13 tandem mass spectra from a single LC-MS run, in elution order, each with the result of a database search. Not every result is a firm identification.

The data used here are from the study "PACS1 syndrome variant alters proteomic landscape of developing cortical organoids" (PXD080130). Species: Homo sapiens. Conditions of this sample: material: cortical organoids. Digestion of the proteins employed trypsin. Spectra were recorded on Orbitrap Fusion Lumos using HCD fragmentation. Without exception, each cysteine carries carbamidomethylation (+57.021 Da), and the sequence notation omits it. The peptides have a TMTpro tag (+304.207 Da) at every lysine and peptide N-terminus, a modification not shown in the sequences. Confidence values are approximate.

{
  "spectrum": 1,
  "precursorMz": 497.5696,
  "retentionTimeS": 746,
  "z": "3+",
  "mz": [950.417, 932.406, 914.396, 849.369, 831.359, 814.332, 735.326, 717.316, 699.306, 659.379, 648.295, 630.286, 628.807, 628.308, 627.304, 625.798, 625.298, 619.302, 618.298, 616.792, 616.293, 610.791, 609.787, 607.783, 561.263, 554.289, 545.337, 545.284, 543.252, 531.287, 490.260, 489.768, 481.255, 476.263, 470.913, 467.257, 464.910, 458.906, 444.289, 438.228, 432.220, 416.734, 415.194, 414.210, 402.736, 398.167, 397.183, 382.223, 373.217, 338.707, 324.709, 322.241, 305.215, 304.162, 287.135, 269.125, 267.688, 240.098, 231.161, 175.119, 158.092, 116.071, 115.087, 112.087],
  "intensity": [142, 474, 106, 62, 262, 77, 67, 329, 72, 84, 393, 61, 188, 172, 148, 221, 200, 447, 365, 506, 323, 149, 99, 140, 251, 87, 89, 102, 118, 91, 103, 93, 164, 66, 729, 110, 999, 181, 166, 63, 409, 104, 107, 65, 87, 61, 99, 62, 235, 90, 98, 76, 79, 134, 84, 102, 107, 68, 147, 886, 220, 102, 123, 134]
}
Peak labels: {"175.119": "y1", "304.162": "y2", "432.220": "y3", "561.263": "y4", "648.295": "y5", "231.161": "b1²⁺", "338.707": "b3²⁺", "158.092": "y1-NH3", "287.135": "y2-NH3", "414.210": "y3-H2O", "415.194": "y3-NH3", "543.252": "y4-H2O", "630.286": "y5-H2O", "717.316": "y6-H3PO4", "831.359": "y7-H3PO4", "932.406": "y8-H3PO4", "545.337": "b2-NH3", "659.379": "b3-NH3", "373.217": "b4-H3PO4²⁺", "416.734": "b5-H3PO4²⁺", "481.255": "b6-H3PO4²⁺", "545.284": "b7-H3PO4²⁺", "464.910": "parent-H3PO4³⁺", "112.087": "imm. R-NH3", "305.215": "whole tag"}
Candidate: RTNS[+79.9663]SEQER
Match probability: 0.90
Competing matches: RTNSS[+79.9663]EQER (confidence 0.05)
The fragments leave the site open.
Monoisotopic mass: 1489.6847 Da
Backbone bonds with an ion: 7 of 8
From protein: WD repeat-containing protein 37 (WDR37, Q9Y2I8)
Location: 27-35

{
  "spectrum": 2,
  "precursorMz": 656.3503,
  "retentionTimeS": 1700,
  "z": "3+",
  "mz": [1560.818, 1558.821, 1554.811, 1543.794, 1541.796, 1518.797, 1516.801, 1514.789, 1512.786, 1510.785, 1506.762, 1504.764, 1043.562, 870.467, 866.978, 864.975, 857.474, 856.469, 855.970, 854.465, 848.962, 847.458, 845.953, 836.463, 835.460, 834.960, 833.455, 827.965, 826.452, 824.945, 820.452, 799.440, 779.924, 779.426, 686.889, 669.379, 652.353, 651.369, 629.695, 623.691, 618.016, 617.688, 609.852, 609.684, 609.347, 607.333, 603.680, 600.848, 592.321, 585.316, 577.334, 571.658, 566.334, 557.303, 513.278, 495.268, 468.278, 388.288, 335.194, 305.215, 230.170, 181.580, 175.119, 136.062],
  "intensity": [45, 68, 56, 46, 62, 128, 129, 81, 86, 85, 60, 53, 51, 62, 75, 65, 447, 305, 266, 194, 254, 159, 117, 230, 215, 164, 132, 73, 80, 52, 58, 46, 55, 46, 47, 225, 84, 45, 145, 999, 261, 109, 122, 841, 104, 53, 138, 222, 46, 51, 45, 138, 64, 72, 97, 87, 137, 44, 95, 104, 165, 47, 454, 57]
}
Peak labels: {"175.119": "y1", "669.379": "y6", "335.194": "y6²⁺", "468.278": "b1", "566.334": "b5²⁺", "651.369": "y6-H2O", "652.353": "y6-NH3", "600.848": "b6-H3PO4²⁺", "623.691": "parent-H3PO4³⁺", "495.268": "internal-PGPSR", "305.215": "whole tag"}
Candidate: YSGSKS[+79.9663]PGPSRR
Match probability: 0.90
Competing matches: none in contention
Monoisotopic mass: 1966.0283 Da
Backbone bonds with an ion: 4 of 11
From protein: Serine/threonine-protein kinase DCLK2 (DCLK2, Q8N568)
Location: 303-314

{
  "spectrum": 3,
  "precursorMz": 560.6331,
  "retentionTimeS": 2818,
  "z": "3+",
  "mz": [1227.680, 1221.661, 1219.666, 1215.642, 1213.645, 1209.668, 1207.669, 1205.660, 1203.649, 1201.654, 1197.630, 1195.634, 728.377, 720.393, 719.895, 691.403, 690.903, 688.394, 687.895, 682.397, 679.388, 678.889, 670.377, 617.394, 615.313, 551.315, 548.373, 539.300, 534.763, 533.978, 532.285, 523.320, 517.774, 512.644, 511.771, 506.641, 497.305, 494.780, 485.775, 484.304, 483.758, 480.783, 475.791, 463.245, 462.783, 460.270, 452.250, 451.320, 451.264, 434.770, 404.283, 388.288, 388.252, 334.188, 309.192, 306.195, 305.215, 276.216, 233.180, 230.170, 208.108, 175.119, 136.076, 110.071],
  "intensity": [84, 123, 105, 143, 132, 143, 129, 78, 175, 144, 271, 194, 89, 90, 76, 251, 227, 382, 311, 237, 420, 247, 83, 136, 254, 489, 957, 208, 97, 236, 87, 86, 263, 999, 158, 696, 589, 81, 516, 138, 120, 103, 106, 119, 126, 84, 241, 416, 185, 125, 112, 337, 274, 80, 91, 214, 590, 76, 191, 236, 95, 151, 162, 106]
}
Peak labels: {"451.320": "y1", "548.373": "y2", "452.250": "b1", "615.313": "b2", "617.394": "y3-H3PO4", "484.304": "y6-H3PO4²⁺", "551.315": "b2-CH4SO", "517.774": "b6-H3PO4²⁺", "539.300": "parent-CH4SO³⁺", "136.076": "imm. Y", "305.215": "whole tag"}
Candidate: M[+15.9949]YPPRS[+79.9663]PK
Match probability: 0.99
Competing matches: none in contention
Monoisotopic mass: 1678.8763 Da
Backbone bonds with an ion: 4 of 7
From protein: Ataxin-2-like protein (ATXN2L, Q8WWM7)
Location: 444-451

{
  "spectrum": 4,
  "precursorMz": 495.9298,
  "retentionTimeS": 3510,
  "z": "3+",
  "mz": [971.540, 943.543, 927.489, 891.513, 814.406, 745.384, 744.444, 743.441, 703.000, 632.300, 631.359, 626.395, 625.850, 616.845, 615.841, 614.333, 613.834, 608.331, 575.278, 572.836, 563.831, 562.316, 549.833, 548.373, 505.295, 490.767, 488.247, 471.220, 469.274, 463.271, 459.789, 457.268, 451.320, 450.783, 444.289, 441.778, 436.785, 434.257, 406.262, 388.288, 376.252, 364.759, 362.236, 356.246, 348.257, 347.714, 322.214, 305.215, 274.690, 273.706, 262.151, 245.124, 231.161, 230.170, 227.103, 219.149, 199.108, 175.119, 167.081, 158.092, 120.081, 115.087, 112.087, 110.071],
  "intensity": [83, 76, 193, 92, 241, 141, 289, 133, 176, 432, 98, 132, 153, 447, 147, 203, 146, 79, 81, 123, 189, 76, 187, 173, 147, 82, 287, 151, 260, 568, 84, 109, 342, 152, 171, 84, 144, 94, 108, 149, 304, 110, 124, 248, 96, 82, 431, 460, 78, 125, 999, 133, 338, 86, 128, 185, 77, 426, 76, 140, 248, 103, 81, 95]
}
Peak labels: {"175.119": "y1", "262.151": "y2", "488.247": "y4", "575.278": "y5", "632.300": "y6", "745.384": "y7", "231.161": "b1²⁺", "158.092": "y1-NH3", "245.124": "y2-NH3", "471.220": "y4-NH3", "814.406": "y8-H3PO4", "927.489": "y9-H3PO4", "322.214": "b3-H3PO4²⁺", "450.783": "b6-H3PO4²⁺", "490.767": "b6-H2O²⁺", "563.831": "b8-H3PO4²⁺", "463.271": "parent-H3PO4³⁺", "199.108": "internal-PE-CO", "227.103": "internal-PE", "112.087": "imm. R-NH3", "305.215": "whole tag"}
Candidate: RLS[+79.9663]LGSPESR
Match probability: 0.99
Competing matches: none in contention
Monoisotopic mass: 1484.7673 Da
Backbone bonds with an ion: 7 of 9
From protein: Probable G-protein coupled receptor 162 (GPR162, Q16538)
Location: 537-546

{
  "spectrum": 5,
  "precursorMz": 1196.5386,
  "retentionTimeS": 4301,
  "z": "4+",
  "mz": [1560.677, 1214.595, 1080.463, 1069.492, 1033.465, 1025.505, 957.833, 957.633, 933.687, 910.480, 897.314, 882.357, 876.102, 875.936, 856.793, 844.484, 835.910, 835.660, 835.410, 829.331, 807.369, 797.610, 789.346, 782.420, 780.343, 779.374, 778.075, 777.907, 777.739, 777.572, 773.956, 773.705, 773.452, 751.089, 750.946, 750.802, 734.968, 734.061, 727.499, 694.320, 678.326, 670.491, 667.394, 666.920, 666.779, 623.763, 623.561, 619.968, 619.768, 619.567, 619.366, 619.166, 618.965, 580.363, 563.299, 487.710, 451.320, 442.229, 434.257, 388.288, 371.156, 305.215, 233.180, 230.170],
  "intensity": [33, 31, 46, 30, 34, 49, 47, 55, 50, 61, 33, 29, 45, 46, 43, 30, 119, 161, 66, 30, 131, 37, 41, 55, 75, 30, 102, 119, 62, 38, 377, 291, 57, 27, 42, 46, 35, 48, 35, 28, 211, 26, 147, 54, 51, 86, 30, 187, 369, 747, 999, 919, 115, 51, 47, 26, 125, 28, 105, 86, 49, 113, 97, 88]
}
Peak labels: {"451.320": "y1", "580.363": "y2", "667.394": "y3", "782.420": "y4", "910.480": "y5", "1025.505": "y6", "434.257": "b1", "563.299": "b2", "678.326": "b3", "807.369": "b4", "1033.465": "b6", "829.331": "b11²⁺", "694.320": "b9-H3PO4²⁺", "780.343": "b11-H3PO4²⁺", "1080.463": "b17-H3PO4²⁺", "779.374": "a4", "305.215": "whole tag"}
Candidate: EEDEPEERS[+79.9663]GDETPGSEVPGDKAAEEQGDDQDSEK
Match probability: 0.80
Competing matches: EEDEPEERSGDET[+79.9663]PGSEVPGDKAAEEQGDDQDSEK (confidence 0.05)
The fragments leave the site open.
From protein: Heterogeneous nuclear ribonucleoprotein U-like protein 2 (HNRNPUL2, Q1KMD3)
Location: 153-187

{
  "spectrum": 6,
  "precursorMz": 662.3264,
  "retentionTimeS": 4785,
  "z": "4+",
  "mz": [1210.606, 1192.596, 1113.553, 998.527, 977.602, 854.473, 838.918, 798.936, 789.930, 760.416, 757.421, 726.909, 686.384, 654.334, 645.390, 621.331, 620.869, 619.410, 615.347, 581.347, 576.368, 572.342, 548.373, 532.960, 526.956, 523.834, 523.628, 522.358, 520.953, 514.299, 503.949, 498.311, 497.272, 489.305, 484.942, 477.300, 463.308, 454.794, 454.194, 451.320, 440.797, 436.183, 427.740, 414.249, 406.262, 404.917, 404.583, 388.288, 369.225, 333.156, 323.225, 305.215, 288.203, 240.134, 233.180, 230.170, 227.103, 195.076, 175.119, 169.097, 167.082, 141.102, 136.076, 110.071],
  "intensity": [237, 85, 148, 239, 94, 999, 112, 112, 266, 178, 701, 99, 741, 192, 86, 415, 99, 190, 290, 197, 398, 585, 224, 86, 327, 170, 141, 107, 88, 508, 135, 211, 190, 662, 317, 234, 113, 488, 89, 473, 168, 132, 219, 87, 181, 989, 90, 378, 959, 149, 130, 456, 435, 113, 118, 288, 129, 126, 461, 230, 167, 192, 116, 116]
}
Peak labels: {"175.119": "y1", "288.203": "y2", "514.299": "y4", "615.347": "y5", "686.384": "y6", "757.421": "y7", "854.473": "y8", "427.740": "y8²⁺", "998.527": "y10", "1113.553": "y11", "1210.606": "y12", "654.334": "y13²⁺", "454.794": "b3²⁺", "497.272": "y4-NH3", "1192.596": "y12-H2O", "977.602": "b4-H3PO4", "489.305": "b4-H3PO4²⁺", "621.331": "b6-H3PO4²⁺", "141.102": "internal-PA-CO", "169.097": "internal-PA", "227.103": "internal-PE", "240.134": "internal-PAA", "454.194": "internal-PPDGS", "305.215": "whole tag"}
Candidate: GNKS[+79.9663]PS[+79.9663]PPDGSPAATPEIR
Match probability: 0.99
Competing matches: none in contention
Monoisotopic mass: 2645.2749 Da
Backbone bonds with an ion: 12 of 18
From protein: Myc box-dependent-interacting protein 1 (BIN1, O00499)
Location: 293-311

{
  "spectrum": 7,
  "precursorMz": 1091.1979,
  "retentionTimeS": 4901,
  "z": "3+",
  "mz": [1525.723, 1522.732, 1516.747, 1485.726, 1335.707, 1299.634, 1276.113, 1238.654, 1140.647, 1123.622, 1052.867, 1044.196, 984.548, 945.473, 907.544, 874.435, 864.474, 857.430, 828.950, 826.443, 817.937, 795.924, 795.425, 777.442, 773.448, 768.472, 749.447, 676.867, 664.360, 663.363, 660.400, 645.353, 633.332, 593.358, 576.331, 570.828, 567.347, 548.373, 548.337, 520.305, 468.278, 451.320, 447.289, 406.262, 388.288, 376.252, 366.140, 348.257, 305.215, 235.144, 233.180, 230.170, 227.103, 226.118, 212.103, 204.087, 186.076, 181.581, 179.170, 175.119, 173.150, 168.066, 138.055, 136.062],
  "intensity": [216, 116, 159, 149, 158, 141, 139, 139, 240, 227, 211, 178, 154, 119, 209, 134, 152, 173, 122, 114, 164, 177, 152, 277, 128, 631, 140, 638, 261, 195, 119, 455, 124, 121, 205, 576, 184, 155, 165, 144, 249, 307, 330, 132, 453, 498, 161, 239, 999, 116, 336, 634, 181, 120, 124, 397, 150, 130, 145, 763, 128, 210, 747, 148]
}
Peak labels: {"175.119": "y1", "768.472": "y7", "1140.647": "y10", "570.828": "y10²⁺", "676.867": "y12²⁺", "826.443": "y15²⁺", "406.262": "b1", "520.305": "b2", "664.360": "b4", "777.442": "b5", "864.474": "b6", "907.544": "y8-NH3", "1123.622": "y10-NH3", "1238.654": "y11-NH3", "1335.707": "y12-NH3", "1522.732": "b14-H3PO4", "749.447": "a5", "305.215": "whole tag"}
Candidate: TNSGISS[+79.9663]ASGGSTEPTTPDSERPAQALLR
Match probability: 0.65
Competing matches: TNSGISSAS[+79.9663]GGSTEPTTPDSERPAQALLR (confidence 0.10); TNSGISSASGGS[+79.9663]TEPTTPDSERPAQALLR (confidence 0.05); TNSGIS[+79.9663]SASGGSTEPTTPDSERPAQALLR (confidence 0.05)
The fragments leave the site open.
From protein: Ral GTPase-activating protein subunit beta (RALGAPB, Q86X10)
Location: 718-746

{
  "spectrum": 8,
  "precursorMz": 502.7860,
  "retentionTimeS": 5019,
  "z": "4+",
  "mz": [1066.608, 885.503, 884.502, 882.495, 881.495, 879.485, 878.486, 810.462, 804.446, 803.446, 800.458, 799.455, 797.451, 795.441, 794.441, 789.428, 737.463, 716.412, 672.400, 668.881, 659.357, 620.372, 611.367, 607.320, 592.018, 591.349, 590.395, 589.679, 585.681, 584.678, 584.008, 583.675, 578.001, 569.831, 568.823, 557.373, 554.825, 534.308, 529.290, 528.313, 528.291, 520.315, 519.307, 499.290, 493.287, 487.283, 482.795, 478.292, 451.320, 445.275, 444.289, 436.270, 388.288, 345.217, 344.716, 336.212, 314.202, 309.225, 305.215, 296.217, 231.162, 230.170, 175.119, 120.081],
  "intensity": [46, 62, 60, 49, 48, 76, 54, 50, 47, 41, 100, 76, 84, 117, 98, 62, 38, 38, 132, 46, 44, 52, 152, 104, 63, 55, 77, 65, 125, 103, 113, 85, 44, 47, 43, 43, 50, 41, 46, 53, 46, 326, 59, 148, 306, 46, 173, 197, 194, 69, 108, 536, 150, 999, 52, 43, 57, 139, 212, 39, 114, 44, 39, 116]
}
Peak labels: {"451.320": "y1", "520.315": "y6²⁺", "231.162": "b1²⁺", "345.217": "b3²⁺", "590.395": "y2-NH3", "737.463": "y3-NH3", "554.825": "y7-H3PO4²⁺", "611.367": "y8-H3PO4²⁺", "668.881": "y9-H3PO4²⁺", "557.373": "b2-NH3", "672.400": "b3-NH3", "336.212": "b3-H2O²⁺", "436.270": "b5-H3PO4²⁺", "528.313": "b7-H3PO4²⁺", "478.292": "parent-H3PO4⁴⁺", "120.081": "imm. F", "305.215": "whole tag"}
Candidate: RIDIS[+79.9663]PSTFRK
Match probability: 0.99
Competing matches: none in contention
Monoisotopic mass: 2007.1164 Da
Backbone bonds with an ion: 4 of 10
From protein: Thyroid hormone receptor-associated protein 3 (THRAP3, Q9Y2W1)
Location: 678-688

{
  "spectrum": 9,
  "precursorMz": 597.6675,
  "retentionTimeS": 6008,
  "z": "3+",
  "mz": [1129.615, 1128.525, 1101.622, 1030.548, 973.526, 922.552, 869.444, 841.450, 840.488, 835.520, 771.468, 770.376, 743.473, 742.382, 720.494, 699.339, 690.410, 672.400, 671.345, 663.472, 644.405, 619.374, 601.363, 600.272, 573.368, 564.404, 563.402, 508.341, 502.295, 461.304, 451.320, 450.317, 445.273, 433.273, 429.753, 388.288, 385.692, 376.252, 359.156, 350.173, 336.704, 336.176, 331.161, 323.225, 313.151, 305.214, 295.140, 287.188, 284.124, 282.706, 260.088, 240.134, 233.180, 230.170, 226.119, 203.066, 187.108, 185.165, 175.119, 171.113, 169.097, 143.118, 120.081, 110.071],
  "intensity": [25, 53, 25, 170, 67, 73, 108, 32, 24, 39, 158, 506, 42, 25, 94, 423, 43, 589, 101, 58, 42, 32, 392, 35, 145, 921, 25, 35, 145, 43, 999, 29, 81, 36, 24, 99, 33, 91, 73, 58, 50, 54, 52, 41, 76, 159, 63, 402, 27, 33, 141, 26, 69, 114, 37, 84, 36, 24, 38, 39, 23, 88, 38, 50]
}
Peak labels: {"451.320": "y1", "564.404": "y2", "282.706": "y2²⁺", "663.472": "y3", "720.494": "y4", "835.520": "y5", "922.552": "y6", "376.252": "b1", "600.272": "b3", "699.339": "b4", "770.376": "b5", "869.444": "b6", "1128.525": "b9", "445.273": "b2-H3PO4", "502.295": "b3-H3PO4", "601.363": "b4-H3PO4", "672.400": "b5-H3PO4", "771.468": "b6-H3PO4", "973.526": "b8-H3PO4", "1030.548": "b9-H3PO4", "1129.615": "b10-H3PO4", "671.345": "a4", "742.382": "a5", "841.450": "a6", "143.118": "internal-VA-CO", "169.097": "internal-VS-H2O", "171.113": "internal-VA", "187.108": "internal-VS", "203.066": "internal-SD", "260.088": "internal-SDG", "359.156": "internal-VSDG", "305.214": "whole tag"}
Candidate: AS[+79.9663]GVAVSDGVIK
Match probability: 0.99
Competing matches: none in contention
Monoisotopic mass: 1789.9836 Da
Backbone bonds with an ion: 10 of 11
From protein: Cofilin-1 (CFL1, P23528)
Location: 2-13

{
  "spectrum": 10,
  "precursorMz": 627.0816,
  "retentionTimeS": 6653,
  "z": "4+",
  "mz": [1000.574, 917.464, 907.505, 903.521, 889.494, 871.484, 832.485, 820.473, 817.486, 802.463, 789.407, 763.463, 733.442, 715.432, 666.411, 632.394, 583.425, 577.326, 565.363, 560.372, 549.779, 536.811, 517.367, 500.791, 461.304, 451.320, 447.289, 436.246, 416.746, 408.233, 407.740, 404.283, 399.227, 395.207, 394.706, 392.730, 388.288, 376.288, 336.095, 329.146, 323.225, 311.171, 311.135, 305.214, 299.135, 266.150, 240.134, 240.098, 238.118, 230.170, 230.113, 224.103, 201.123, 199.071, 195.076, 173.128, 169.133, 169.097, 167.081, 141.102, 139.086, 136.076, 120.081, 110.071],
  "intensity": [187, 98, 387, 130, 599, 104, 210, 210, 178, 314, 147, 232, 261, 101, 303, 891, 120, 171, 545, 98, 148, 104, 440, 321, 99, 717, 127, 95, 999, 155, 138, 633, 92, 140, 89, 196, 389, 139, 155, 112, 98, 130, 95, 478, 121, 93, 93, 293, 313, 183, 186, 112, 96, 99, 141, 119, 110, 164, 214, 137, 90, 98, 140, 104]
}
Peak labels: {"451.320": "y1", "565.363": "y2", "666.411": "y3", "763.463": "y4", "549.779": "y7²⁺", "404.283": "b1", "517.367": "b2", "632.394": "b3", "733.442": "b4", "820.473": "b5", "907.505": "b6", "832.485": "y5-H3PO4", "416.746": "y5-H3PO4²⁺", "903.521": "y6-H3PO4", "1000.574": "y7-H3PO4", "500.791": "y7-H3PO4²⁺", "715.432": "b4-H2O", "802.463": "b5-H2O", "889.494": "b6-H2O", "376.288": "a1", "141.102": "internal-AP-CO", "169.097": "internal-AP", "173.128": "internal-SL-CO", "201.123": "internal-SL", "230.113": "internal-TQ", "240.134": "internal-APA", "336.095": "internal-PAS[+79.9663]", "305.214": "whole tag"}
Candidate: VLDTSSLTQSAPAS[+79.9663]PTNK
Match probability: 0.99
Competing matches: none in contention
Monoisotopic mass: 2504.3020 Da
Backbone bonds with an ion: 11 of 17
From protein: Regulatory-associated protein of mTOR (RPTOR, Q8N122)
Location: 850-867

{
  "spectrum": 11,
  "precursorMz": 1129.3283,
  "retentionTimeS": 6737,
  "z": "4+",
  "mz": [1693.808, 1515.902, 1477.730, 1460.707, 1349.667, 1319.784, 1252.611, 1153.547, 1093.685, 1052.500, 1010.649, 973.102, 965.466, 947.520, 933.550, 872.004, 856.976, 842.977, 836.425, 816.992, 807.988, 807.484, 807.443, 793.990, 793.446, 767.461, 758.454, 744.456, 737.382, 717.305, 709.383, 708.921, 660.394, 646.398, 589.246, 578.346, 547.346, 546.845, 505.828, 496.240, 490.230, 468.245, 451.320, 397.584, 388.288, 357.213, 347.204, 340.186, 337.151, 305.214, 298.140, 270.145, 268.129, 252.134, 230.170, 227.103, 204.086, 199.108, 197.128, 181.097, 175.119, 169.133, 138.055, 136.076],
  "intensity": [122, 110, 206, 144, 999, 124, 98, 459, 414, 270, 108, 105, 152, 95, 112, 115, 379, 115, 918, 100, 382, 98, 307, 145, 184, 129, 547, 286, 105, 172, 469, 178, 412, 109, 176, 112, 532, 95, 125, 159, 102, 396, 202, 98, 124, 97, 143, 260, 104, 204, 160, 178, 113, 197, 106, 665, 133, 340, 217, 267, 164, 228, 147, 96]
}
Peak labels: {"175.119": "y1", "347.204": "y3", "836.425": "y7", "965.466": "y8", "1052.500": "y9", "1153.547": "y10", "1252.611": "y11", "1349.667": "y12", "1477.730": "y13", "1693.808": "y15", "578.346": "b3", "1010.649": "b4", "505.828": "b4²⁺", "709.383": "b7²⁺", "807.443": "b9²⁺", "856.976": "b10²⁺", "1460.707": "y13-NH3", "1093.685": "b5-H3PO4", "547.346": "b5-H3PO4²⁺", "1319.784": "b7-H3PO4", "660.394": "b7-H3PO4²⁺", "708.921": "b8-H3PO4²⁺", "1515.902": "b9-H3PO4", "758.454": "b9-H3PO4²⁺", "807.988": "b10-H3PO4²⁺", "947.520": "b12-NH3²⁺", "169.133": "internal-PV-CO", "181.097": "internal-PT-H2O", "197.128": "internal-PV", "199.108": "internal-PT", "227.103": "internal-PE", "252.134": "internal-PTA-H2O", "270.145": "internal-PTA", "298.140": "internal-APE", "340.186": "internal-PEL", "468.245": "internal-PELQ", "490.230": "internal-PTYQ", "496.240": "internal-PTAPE", "589.246": "internal-PSTSTD", "136.076": "imm. Y", "305.214": "whole tag"}
Candidate: SSVKT[+79.9663]PEPVVPTAPELQPSTSTDQPVTSEPTYQATR
Match probability: 0.90
Competing matches: none in contention
Monoisotopic mass: 4513.2762 Da
Backbone bonds with an ion: 15 of 35
From protein: Mediator of DNA damage checkpoint protein 1 (MDC1, Q14676)
Location: 1235-1270

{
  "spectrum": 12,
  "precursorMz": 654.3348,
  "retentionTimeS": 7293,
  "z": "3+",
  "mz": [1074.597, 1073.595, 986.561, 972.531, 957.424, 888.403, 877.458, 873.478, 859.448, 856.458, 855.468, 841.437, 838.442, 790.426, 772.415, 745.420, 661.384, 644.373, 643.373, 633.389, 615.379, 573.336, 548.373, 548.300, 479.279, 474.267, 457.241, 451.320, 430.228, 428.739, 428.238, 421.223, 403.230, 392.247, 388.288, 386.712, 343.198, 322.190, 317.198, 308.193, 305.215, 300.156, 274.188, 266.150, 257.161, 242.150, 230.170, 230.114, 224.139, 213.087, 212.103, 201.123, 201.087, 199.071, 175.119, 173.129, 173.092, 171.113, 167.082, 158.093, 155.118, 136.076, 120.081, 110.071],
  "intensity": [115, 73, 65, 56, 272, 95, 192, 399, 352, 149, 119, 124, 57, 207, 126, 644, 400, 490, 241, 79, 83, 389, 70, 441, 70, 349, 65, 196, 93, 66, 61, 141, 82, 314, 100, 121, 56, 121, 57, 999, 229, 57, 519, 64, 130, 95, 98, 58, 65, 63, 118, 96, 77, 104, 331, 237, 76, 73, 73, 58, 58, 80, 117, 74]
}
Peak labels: {"175.119": "y1", "274.188": "y2", "403.230": "y3", "474.267": "y4", "573.336": "y5", "644.373": "y6", "745.420": "y7", "873.478": "y8", "986.561": "y9", "1073.595": "y10", "392.247": "b1", "479.279": "b2", "888.403": "b5", "158.093": "y1-NH3", "257.161": "y2-NH3", "457.241": "y4-NH3", "855.468": "y8-H2O", "856.458": "y8-NH3", "428.238": "y8-H2O²⁺", "548.300": "b3-H3PO4", "661.384": "b4-H3PO4", "790.426": "b5-H3PO4", "877.458": "b6-H3PO4", "957.424": "b6-H2O", "171.113": "internal-AV", "173.092": "internal-TA", "173.129": "internal-SL-CO", "201.087": "internal-AE", "201.123": "internal-SL", "212.103": "internal-QT-H2O", "230.114": "internal-QT", "242.150": "internal-LQ", "300.156": "internal-VAE", "343.198": "internal-LQT", "430.228": "internal-SLQT", "305.215": "whole tag", "428.739": "y8-H2O²⁺+i"}
Candidate: SSS[+79.9663]LESLQTAVAEVR
Match probability: 0.95
Competing matches: none in contention
Monoisotopic mass: 1959.9839 Da
Backbone bonds with an ion: 12 of 14
From protein: Partitioning defective 3 homolog B (PARD3B, Q8TEW8)
Location: 744-758

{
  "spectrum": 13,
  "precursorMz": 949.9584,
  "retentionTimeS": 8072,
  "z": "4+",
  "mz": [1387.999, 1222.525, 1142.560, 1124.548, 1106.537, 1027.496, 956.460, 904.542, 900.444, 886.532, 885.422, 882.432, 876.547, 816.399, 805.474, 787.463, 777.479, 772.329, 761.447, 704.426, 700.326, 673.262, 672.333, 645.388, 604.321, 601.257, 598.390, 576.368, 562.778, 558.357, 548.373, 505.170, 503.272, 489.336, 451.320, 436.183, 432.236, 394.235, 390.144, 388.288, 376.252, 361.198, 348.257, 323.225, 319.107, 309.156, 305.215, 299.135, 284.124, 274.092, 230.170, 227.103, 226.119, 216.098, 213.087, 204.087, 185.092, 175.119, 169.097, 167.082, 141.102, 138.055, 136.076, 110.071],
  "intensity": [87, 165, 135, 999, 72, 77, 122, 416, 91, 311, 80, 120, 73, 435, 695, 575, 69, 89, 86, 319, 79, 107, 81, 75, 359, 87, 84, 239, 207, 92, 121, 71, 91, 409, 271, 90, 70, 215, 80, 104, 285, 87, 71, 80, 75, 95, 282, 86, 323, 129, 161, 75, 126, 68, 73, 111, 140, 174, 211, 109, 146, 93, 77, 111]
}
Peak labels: {"175.119": "y1", "361.198": "y2", "432.236": "y3", "503.272": "y4", "604.321": "y5", "816.399": "y7", "1222.525": "y11", "376.252": "b1", "489.336": "b2", "576.368": "b3", "704.426": "b4", "805.474": "b5", "904.542": "b6", "885.422": "y8-H3PO4", "956.460": "y9-H3PO4", "1027.496": "y10-H3PO4", "1124.548": "y11-H3PO4", "562.778": "y11-H3PO4²⁺", "558.357": "b3-H2O", "787.463": "b5-H2O", "886.532": "b6-H2O", "348.257": "a1", "548.373": "a3", "777.479": "a5", "876.547": "a6", "141.102": "internal-PA-CO", "167.082": "internal-PS-H2O", "169.097": "internal-PA", "185.092": "internal-PS", "213.087": "internal-PD", "216.098": "internal-SQ", "284.124": "internal-PAD", "319.107": "internal-CTG", "390.144": "internal-CTGA", "305.215": "whole tag"}
Candidate: ALSQTVPSSGTNGVSLPADCTGAVPAAS[+79.9663]PDTAAWR
Match probability: 0.90
Competing matches: none in contention
Monoisotopic mass: 3795.8100 Da
Backbone bonds with an ion: 13 of 34
From protein: Ran-binding protein 3 (RANBP3, Q9H6Z4)
Location: 184-218